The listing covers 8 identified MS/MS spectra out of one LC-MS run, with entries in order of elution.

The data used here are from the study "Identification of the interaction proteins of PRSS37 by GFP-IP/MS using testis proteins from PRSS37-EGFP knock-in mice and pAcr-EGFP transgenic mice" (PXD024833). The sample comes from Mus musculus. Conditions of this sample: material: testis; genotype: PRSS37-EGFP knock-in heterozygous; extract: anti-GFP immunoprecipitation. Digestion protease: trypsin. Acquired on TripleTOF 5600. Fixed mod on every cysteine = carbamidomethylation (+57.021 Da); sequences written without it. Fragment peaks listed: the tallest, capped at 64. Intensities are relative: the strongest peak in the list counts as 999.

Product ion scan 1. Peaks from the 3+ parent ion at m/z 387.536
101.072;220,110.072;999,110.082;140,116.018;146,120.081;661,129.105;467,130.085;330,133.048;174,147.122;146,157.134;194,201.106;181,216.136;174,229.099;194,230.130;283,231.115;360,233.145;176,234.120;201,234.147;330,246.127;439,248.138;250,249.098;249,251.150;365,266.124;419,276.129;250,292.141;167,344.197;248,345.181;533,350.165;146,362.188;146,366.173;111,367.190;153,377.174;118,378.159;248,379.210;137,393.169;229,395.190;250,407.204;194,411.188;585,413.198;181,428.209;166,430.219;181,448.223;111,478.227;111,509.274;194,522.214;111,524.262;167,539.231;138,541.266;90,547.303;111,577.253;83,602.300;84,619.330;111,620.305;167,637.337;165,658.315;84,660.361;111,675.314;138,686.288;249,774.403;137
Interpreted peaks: y2 (234.15) | y4 (509.27) | y5 (637.34) | y6 (774.40) | b4 (524.26) | y1-H2O (129.11) | y1-NH3 (130.09) | y2-H2O (216.14) | y3-H2O (344.20) | y3-NH3 (345.18) | y5-H2O (619.33) | y5-NH3 (620.31) | a2 (246.13) | int. LHQ (379.21) | int. HQF (413.20) | Imm-Q (101.07) | Imm-H (110.07) | Imm-F (120.08)
Proposed sequence: ICLHQFQSK (prob. 95%)
Bond coverage: 4 of 8

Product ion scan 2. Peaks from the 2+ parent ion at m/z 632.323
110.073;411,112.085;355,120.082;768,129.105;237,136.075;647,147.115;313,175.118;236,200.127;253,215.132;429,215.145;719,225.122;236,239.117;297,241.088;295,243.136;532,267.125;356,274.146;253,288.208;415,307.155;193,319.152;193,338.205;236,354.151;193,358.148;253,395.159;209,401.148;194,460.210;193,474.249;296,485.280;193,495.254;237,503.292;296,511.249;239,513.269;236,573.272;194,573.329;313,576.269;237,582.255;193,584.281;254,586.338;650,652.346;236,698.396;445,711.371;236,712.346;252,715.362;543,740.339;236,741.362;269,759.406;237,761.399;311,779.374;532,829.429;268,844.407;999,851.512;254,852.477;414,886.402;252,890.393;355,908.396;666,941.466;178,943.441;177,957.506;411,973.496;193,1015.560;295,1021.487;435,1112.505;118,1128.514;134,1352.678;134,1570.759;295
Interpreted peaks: y1 (175.12) | y2 (288.21) | y4 (503.29) | y6 (779.37) | y7 (908.40) | y8 (1021.49) | y8++ (511.25) | b2 (243.14) | y4-H2O (485.28) | y7-CH4SO (844.41) | y7-H2O (890.39) | b2-H2O (225.12) | b3-H2O (338.21) | Imm-R-NH3 (112.09)
Proposed sequence: ELLEEM[+15.9949]QSLR (prob. 90%)
Bond coverage: 6 of 9

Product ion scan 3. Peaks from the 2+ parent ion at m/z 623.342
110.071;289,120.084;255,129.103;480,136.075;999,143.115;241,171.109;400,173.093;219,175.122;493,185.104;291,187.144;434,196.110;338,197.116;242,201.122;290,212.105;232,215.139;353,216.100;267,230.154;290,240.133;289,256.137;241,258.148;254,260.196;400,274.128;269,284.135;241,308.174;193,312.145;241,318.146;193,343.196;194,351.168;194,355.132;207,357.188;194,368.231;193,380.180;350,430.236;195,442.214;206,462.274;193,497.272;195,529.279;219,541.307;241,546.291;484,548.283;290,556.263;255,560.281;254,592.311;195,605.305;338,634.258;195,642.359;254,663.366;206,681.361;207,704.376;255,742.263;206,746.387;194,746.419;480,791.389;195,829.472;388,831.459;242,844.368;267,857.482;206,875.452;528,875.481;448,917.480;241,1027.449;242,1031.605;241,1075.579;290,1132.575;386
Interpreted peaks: y1 (175.12) | y5 (546.29) | y7 (746.42) | y8 (875.45) | y10 (1075.58) | y11 (1132.58) | b3 (258.15) | y5-NH3 (529.28) | y6-NH3 (642.36) | b3-H2O (240.13) | a3 (230.15)
Proposed sequence: LGSLESLNTGVR (prob. 99%)
Bond coverage: 7 of 11

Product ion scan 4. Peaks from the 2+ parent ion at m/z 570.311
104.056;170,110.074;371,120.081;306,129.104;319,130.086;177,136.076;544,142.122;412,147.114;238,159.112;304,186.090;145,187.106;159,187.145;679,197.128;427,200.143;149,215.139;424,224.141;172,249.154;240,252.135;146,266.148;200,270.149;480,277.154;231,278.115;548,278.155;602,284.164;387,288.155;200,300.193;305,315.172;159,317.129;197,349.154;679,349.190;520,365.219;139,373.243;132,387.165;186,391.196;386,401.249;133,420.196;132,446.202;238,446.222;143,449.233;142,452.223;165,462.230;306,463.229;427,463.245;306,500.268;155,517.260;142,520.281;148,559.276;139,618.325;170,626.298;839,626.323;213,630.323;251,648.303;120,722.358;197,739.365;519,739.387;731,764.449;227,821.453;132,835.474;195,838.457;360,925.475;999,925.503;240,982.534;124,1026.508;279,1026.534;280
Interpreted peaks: y1 (147.11) | y2 (278.16) | y3 (349.19) | y4 (463.23) | y5 (626.30) | y6 (739.39) | y7 (838.46) | y8 (925.48) | y8++ (463.25) | y9 (1026.53) | b2 (215.14) | y1-H2O (129.10) | y1-NH3 (130.09) | y4-NH3 (446.20) | y6-NH3 (722.36) | b2-H2O (197.13) | b3-H2O (284.16) | a2 (187.15) | int. NA (186.09) | int. LY (277.15) | int. YN (278.12) | int. TSV (288.16) | int. SVL (300.19) | int. NAM (317.13) | int. YNA (349.15) | int. LYN (391.20) | Imm-M (104.06) | Imm-Y (136.08)
Proposed sequence: ITSVLYNAMK (prob. 99%)
Bond coverage: 9 of 9

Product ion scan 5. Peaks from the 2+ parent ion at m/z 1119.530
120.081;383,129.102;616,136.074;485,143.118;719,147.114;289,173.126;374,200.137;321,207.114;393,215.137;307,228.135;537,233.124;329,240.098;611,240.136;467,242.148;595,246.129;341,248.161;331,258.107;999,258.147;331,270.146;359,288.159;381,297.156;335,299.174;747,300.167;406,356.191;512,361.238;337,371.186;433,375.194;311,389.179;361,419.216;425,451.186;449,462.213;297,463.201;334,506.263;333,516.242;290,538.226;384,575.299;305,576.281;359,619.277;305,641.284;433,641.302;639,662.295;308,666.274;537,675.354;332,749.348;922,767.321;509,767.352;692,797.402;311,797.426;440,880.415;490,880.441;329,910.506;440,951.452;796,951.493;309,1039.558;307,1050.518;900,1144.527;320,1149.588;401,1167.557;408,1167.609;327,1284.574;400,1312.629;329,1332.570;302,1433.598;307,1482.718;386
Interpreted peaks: y1 (147.11) | y2 (248.16) | y3 (361.24) | y6 (797.43) | y7 (910.51) | y8 (1039.56) | y9 (1167.61) | y1-H2O (129.10) | y9-H2O (1149.59) | y9-H2O++ (575.30) | y11-NH3++ (675.35) | a2 (207.11) | Imm-F (120.08) | Imm-Y (136.07)
Proposed sequence: SFNYTGDSQAQELCLYLTK (prob. 90%)
Bond coverage: 7 of 18

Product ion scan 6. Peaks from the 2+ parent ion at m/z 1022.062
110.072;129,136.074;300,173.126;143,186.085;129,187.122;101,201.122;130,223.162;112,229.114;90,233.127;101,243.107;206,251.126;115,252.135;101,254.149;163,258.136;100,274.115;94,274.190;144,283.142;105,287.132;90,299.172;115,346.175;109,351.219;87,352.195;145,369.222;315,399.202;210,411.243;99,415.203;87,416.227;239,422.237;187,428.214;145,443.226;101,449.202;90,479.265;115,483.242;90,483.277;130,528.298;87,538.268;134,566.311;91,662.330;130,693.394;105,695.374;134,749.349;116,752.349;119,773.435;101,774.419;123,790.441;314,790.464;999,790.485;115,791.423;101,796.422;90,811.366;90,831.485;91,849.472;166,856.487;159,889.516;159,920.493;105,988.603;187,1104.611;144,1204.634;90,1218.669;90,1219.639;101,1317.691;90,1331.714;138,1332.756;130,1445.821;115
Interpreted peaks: y3 (369.22) | y6 (693.39) | y7 (790.46) | y8 (889.52) | y9 (988.60) | y11 (1218.67) | y12 (1331.71) | y14++ (773.44) | y3-NH3 (352.20) | b7-NH3 (695.37) | int. QGT (287.13) | int. PPIN (422.24)
Proposed sequence: VVNQGTLLDDVVPPINPPR (prob. 90%)
Bond coverage: 8 of 18

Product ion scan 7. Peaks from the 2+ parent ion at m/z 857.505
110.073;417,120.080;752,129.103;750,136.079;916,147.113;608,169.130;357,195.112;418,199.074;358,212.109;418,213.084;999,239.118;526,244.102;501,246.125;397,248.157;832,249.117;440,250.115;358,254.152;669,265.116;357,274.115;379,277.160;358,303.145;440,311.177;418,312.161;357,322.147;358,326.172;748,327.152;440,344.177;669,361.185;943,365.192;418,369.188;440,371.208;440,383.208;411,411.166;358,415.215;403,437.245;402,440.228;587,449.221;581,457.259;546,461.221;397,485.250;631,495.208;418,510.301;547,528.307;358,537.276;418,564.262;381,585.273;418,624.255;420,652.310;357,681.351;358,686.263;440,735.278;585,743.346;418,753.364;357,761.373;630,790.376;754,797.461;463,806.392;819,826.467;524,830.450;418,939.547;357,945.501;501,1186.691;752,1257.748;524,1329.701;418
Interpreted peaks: y1 (147.11) | y2 (248.16) | y8 (945.50) | y10 (1186.69) | y11 (1257.75) | b3 (344.18) | b4 (457.26) | b5 (528.31) | b2-H2O (213.08) | b3-H2O (326.17) | b5-H2O (510.30)
Proposed sequence: ETILALKEEIVNLTK (prob. 90%)
Bond coverage: 6 of 14

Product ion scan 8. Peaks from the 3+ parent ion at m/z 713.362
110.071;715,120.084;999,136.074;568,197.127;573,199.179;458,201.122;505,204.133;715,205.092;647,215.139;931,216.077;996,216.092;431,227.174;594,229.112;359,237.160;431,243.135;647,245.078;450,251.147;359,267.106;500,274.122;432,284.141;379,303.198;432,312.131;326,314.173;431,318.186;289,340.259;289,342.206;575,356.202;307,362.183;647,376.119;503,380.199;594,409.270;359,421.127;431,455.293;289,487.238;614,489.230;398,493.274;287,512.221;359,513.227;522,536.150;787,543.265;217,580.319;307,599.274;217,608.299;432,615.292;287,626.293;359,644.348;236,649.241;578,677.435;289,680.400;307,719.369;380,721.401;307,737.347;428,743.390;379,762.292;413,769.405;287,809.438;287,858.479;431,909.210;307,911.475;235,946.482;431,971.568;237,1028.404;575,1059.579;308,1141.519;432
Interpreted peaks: y2 (204.13) | y3 (303.20) | y6 (680.40) | y7 (809.44) | y8 (946.48) | y9 (1059.58) | y11++ (644.35) | b3 (318.19) | Imm-H (110.07) | Imm-Y (136.07)
Proposed sequence: FGIICMEDLIHEIYTVGK (prob. 90%)
Bond coverage: 8 of 17